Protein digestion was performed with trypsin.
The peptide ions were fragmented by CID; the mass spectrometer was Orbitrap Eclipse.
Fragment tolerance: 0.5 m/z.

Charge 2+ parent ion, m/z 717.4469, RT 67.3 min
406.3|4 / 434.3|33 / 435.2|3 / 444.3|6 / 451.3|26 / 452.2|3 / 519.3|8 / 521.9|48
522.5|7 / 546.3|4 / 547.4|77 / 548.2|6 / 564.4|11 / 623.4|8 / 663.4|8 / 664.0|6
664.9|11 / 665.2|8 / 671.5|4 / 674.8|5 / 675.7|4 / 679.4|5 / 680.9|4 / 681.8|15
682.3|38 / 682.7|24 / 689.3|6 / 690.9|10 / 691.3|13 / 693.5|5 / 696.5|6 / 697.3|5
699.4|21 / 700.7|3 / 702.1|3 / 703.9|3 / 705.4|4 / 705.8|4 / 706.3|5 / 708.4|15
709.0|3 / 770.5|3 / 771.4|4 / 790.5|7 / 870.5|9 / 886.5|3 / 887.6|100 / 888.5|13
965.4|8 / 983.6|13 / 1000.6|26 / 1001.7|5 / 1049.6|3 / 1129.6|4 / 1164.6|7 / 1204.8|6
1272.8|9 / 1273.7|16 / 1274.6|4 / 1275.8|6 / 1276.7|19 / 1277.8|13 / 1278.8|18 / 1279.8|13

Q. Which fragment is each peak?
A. 887.6 (y5); 547.4 (b2); 434.3 (b1); 1000.6 (y6); 451.3 (y1); 708.4 (prec-H2O++); 983.6 (b6); 888.5 (y5 iso1); 564.4 (y2); 870.5 (b5); 519.3 (a2); 790.5 (y4); 548.2 (b2 iso1); 444.3 (y5++); 693.5 (y3); 1001.7 (y6 iso1); 406.3 (a1); 546.3 (y2-H2O); 435.2 (b1 iso1); 452.2 (y1 iso1)

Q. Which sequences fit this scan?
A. (+304.21)-ELPPEIK(+304.21), probability 99%

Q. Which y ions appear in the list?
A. y1, y2, y3, y4, y5 and y6.